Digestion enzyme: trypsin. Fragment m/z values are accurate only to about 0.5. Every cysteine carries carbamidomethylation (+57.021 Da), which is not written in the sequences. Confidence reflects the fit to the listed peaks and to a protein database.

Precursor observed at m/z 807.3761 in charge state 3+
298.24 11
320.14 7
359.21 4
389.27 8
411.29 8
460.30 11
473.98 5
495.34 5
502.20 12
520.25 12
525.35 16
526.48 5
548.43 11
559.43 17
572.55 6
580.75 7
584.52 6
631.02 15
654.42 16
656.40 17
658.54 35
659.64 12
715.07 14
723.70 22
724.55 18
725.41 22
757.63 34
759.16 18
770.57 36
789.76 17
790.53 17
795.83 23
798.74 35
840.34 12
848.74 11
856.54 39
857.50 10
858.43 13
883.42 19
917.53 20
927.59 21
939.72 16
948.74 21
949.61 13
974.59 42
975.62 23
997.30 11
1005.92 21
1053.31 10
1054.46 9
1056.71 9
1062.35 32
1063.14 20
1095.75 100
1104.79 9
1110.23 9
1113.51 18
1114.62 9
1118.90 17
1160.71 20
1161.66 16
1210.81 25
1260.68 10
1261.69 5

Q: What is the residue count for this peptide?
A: It has 21 residues.

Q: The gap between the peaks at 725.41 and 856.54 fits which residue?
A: The spacing of 131.13 matches methionine (M), whose residue mass is 131.04.

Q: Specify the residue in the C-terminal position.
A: Arginine (R).

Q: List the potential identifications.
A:
  K(+8.01)GEGDMVMEQFGEGFNMNIIR(+10.01) (confidence 99%)

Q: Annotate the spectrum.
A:
298.24 y2 +IR(+10.01)
411.29 y3 +I
525.35 y4 +N
656.40 y5 +M
770.57 y6 +N
917.53 y7 +F
974.59 y8 +G
1160.71 y10 +GE
580.75 y10^2
654.42 y11^2 +F
848.74 y14^2 +MEQ
495.34 b5
725.41 b7 +MV
856.54 b8 +M
1113.51 b10 +EQ
1260.68 b11 +F
631.02 b11^2
948.74 b17^2
1062.35 b19^2 +NI
1118.90 b20^2 +I
548.43 b10-H2O^2
715.07 b13-H2O^2
526.48 y4 13C
857.50 b8 13C
975.62 y8 13C
1114.62 b10 13C
1161.66 y10 13C
1261.69 b11 13C

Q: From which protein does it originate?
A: GMP synthase [glutamine-hydrolyzing] (guaA, A6QE71), residues 258 to 278.

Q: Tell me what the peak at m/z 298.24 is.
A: m/z 298.24 is due to y2, that is, the last 2 residues (IR), charge 1+.

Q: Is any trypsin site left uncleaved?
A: None present.

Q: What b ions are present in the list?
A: b5, b7, b8, b10, b11, b17, b19 and b20.